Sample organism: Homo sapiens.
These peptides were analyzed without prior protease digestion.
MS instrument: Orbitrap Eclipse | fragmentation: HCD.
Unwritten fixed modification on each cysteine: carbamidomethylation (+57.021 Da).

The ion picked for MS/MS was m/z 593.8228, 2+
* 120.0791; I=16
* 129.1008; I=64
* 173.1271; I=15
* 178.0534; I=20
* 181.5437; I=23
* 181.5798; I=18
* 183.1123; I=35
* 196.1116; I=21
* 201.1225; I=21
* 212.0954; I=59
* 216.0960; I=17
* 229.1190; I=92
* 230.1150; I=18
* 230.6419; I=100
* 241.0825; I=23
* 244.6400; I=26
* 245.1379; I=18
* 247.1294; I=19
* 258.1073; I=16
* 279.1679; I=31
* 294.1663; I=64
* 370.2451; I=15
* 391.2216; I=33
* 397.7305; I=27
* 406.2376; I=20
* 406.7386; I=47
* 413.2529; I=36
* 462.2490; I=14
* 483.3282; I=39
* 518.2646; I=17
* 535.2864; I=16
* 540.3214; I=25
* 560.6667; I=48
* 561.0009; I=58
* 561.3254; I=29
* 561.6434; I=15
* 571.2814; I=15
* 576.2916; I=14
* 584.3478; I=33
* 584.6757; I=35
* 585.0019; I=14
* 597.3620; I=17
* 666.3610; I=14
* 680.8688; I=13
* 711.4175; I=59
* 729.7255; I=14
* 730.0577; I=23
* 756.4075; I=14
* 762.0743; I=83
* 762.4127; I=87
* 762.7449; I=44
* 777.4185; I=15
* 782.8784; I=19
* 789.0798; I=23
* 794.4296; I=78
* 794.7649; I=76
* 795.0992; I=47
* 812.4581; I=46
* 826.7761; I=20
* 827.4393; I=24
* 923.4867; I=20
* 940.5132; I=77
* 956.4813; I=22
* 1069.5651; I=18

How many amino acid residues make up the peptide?
Residues: 12.

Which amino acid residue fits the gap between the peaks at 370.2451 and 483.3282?
Between the peaks lies a gap of 113.0831, matching leucine or isoleucine (L/I), for which the residue mass is 113.0841.

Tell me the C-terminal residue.
Residue: valine (V).

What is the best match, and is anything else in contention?
  KLGALGGNTQEV [firm]

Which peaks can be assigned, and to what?
y2-H2O = 229.1190; y2 = 247.1294; b4 = 370.2451; b9-H2O^2+ = 397.7305; b9^2+ = 406.7386; b10-NH3^2+ = 462.2490; b5 = 483.3282; b11^2+ = 535.2864; b7 = 597.3620; b8 = 711.4175; b9 = 812.4581; b10-NH3 = 923.4867; b10 = 940.5132; b11 = 1069.5651

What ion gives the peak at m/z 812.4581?
The peak at m/z 812.4581 is the ion b9, which here means the first 9 residues (KLGALGGNT), charge 1+.

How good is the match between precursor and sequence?
Calculated m/z: 593.8250; error: -3.6 ppm.

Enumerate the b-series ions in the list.
b4, b5, b7, b8, b9, b10 and b11.